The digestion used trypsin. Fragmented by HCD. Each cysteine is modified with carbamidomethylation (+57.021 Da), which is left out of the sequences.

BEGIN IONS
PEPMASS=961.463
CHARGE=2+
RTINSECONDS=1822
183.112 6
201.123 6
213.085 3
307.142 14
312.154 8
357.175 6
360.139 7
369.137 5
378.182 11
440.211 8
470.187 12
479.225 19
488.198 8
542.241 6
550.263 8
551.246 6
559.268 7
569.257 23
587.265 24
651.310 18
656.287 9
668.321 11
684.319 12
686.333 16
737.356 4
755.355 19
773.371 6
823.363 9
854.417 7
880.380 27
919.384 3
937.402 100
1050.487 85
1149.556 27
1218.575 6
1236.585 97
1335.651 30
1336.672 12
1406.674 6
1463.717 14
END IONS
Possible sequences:
1. VTEEGAVSVIGGGDTATACK [very high, 99%]
Share of listed intensity explained: 88%
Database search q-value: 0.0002
Residues whose order the peaks leave open: V1-T2, G13-D14, C19-K20
Fragment matches: b2-H2O = 183.112, b2 = 201.123, y2 = 307.142, b3-H2O = 312.154, internal-EGAV = 357.175, internal-TEE = 360.139, y3 = 378.182, y4 = 479.225, y5 = 550.263, a6 = 559.268, b6-H2O = 569.257, b6 = 587.265, y6 = 651.310, y14²⁺ = 668.321, b7 = 686.333, b8-H2O = 755.355, b8 = 773.371, y8 = 823.363, b9-H2O = 854.417, y9 = 880.380, y10-H2O = 919.384, y10 = 937.402, y11 = 1050.487, y12 = 1149.556, y13-H2O = 1218.575, y13 = 1236.585, y14 = 1335.651, y15 = 1406.674, y16 = 1463.717